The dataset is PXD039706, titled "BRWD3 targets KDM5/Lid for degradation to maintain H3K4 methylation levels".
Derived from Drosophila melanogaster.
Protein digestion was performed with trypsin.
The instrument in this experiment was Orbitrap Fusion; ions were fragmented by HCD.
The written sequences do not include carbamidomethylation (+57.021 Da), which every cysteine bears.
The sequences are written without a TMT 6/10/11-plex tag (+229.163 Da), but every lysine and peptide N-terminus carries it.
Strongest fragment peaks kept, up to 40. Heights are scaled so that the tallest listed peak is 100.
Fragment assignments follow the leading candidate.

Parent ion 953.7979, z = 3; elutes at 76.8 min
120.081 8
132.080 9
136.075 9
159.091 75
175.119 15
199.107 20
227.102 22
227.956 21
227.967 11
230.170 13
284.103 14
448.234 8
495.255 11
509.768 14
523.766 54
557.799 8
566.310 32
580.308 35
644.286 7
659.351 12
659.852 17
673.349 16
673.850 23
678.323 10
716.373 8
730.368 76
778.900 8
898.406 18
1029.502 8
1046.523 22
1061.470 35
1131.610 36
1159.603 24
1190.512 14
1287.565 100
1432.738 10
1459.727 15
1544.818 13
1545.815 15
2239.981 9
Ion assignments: y1 = 175.119, y3 = 448.234, y5 = 678.323, y7 = 898.406, y8 = 1061.470, y9 = 1190.512, y10 = 1287.565, y10++ = 644.286, b6++ = 495.255, b7 = 1046.523, b7++ = 523.766, b8 = 1159.603, b8++ = 580.308, b9++ = 673.349, b10 = 1459.727, b10++ = 730.368, b7-NH3 = 1029.502, a8 = 1131.610, internal-PE-CO = 199.107, internal-PE = 227.102, imm. Y = 136.075, imm. W = 159.091, tag ion = 230.170, b9++ iso1 = 673.850
Possible identities:
1. RECLSNGLWNIPEYGYTECLR (high, 99%)
Modified residues: only the fixed ones | Calculated mass: 2858.3683 Da | Precursor mass error: +1.3 ppm | Protein's organism: Drosophila melanogaster | Residues whose order the peaks leave open: R1-N6, G15-Y16, T17-E18, C19-L20